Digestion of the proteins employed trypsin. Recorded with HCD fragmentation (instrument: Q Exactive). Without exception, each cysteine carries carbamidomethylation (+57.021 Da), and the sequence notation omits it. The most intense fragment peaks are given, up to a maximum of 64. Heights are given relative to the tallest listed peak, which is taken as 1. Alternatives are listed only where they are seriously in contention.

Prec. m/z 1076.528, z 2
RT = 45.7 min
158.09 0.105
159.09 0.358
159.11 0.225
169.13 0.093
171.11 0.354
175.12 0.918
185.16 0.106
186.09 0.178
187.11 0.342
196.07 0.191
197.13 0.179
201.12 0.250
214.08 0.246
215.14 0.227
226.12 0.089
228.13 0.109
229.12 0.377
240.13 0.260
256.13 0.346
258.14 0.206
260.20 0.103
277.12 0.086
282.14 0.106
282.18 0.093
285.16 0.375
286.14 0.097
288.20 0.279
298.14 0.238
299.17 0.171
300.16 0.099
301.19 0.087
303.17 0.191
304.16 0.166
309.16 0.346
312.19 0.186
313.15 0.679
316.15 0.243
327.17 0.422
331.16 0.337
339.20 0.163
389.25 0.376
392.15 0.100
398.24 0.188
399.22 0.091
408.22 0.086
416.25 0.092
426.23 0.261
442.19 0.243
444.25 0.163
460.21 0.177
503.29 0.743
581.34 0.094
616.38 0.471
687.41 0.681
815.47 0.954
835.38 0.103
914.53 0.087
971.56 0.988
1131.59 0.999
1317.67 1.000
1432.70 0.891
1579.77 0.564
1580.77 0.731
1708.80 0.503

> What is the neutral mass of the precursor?
2151.041 Da [(m/z − 1.00728) × 2].

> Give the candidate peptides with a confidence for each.
IGSSVEFDWCGVQALNTIR (0.99)

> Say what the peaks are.
| m/z | ion |
|---|---|
| 158.09 | y_1-NH3 |
| 159.09 | imm(W) |
| 159.11 | int. SV-CO |
| 171.11 | b_2 |
| 175.12 | y_1 |
| 187.11 | int. SV |
| 197.13 | int. TI-H2O |
| 201.12 | int. VE-CO |
| 215.14 | int. TI |
| 228.13 | int. VQ |
| 229.12 | int. VE |
| 240.13 | b_3-H2O |
| 258.14 | b_3 |
| 277.12 | int. EF |
| 285.16 | int. GVQ |
| 288.20 | y_2 |
| 298.14 | int. SVE-H2O |
| 299.17 | int. VQA |
| 316.15 | int. SVE |
| 327.17 | b_4-H2O |
| 331.16 | int. GSSV |
| 389.25 | y_3 |
| 392.15 | int. EFD |
| 416.25 | a_5 |
| 426.23 | b_5-H2O |
| 444.25 | b_5 |
| 503.29 | y_4 |
| 616.38 | y_5 |
| 687.41 | y_6 |
| 815.47 | y_7 |
| 835.38 | b_8 |
| 914.53 | y_8 |
| 971.56 | y_9 |
| 1131.59 | y_10 |
| 1317.67 | y_11 |
| 1432.70 | y_12 |
| 1579.77 | y_13 |
| 1580.77 | y_13 13C |
| 1708.80 | y_14 |

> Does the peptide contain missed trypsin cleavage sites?
It has none.